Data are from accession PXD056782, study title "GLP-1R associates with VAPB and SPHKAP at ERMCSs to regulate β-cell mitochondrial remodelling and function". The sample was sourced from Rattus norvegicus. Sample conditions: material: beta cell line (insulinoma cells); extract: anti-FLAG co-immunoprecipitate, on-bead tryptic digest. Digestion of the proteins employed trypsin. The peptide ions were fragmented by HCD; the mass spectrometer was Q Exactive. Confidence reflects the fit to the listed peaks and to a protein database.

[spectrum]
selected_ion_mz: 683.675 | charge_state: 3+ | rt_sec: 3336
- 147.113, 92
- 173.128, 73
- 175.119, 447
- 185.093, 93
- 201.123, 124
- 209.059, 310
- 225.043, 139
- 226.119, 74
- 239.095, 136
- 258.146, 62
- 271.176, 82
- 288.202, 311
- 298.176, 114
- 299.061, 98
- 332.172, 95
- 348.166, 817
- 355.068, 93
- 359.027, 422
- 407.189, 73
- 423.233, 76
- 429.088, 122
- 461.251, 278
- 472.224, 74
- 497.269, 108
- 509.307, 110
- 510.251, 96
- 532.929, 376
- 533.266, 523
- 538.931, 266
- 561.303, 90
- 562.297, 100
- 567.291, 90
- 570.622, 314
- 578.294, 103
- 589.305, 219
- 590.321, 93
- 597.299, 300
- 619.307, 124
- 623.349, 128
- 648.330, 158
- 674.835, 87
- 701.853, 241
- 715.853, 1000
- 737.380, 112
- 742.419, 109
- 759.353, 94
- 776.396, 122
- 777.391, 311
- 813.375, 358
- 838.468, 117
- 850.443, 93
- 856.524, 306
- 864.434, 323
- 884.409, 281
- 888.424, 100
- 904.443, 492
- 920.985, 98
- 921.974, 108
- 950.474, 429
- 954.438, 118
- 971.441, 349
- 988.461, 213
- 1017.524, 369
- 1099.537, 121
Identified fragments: {"y2": 209.06, "y6": 619.31, "y9": 950.47, "b5": 597.30, "b7": 813.38, "b7^2": 407.19, "b8": 884.41, "b9": 971.44, "b10": 1099.54, "b13^2": 715.85, "b16^2": 864.43, "b17^2": 920.99, "y13-NH3^2": 674.84, "a2": 201.12, "int(PSL)": 298.18, "int(PPH)": 332.17}
Possible peptides: {"VERPDSEASKPPHPSLLSC": "90%"}
Molecular formula: C87H141N25O30S
Calculated monoisotopic mass: 2047.9997 Da
Intensity explained: 31%
Cleavages seen: 8 of 18
Protein match: ATPase family AAA domain-containing protein 3A (Atad3a, Q3KRE0)
Position in protein: 573-591
Species: Rattus norvegicus
Precursor neutral mass: 2048.003 Da
Residues the ladder does not order: V1-D5, S6-E7, P11-H13, P14-L16, S18-C19